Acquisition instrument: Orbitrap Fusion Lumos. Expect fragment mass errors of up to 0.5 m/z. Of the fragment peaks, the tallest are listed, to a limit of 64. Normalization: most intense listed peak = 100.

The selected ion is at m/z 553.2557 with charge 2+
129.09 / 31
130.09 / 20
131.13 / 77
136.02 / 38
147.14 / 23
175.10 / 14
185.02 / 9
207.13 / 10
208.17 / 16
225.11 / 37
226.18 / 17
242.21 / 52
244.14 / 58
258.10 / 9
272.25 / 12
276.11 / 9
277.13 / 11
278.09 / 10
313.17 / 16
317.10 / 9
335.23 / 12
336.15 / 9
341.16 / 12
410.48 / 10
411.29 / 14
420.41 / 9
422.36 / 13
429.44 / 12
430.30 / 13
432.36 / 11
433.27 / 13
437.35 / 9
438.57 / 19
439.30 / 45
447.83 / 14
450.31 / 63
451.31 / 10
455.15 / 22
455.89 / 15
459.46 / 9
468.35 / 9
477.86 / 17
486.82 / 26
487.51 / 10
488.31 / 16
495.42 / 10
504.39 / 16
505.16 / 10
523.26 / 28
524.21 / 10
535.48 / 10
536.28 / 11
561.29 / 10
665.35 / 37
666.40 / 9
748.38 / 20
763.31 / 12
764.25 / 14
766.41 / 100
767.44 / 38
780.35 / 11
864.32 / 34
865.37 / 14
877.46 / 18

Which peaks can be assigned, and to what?
mz,ion
147.14,y1 +K
244.14,y2 +P
411.29,y3 +S(ph)
763.31,y6 +SQH
864.32,y7 +T
242.21,b2 +LQ
430.30,b4 +TS
129.09,y1-18
313.17,y3-98
450.31,y4-98
665.35,y6-98
766.41,y7-98
225.11,b2-17
764.25,b7-98
504.39,precursor-98^2
451.31,y4-98 13C
666.40,y6-98 13C
767.44,y7-98 13C
865.37,y7 13C

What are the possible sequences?
1) LQTSQHS(ph)PK, 0.98

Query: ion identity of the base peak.
That's y7-98 at m/z 766.41, in other words the last 7 residues (TSQHSPK), charge 1+ after loss of phosphoric acid.

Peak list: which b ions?
b2 and b4.

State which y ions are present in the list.
y1, y2, y3, y6 and y7.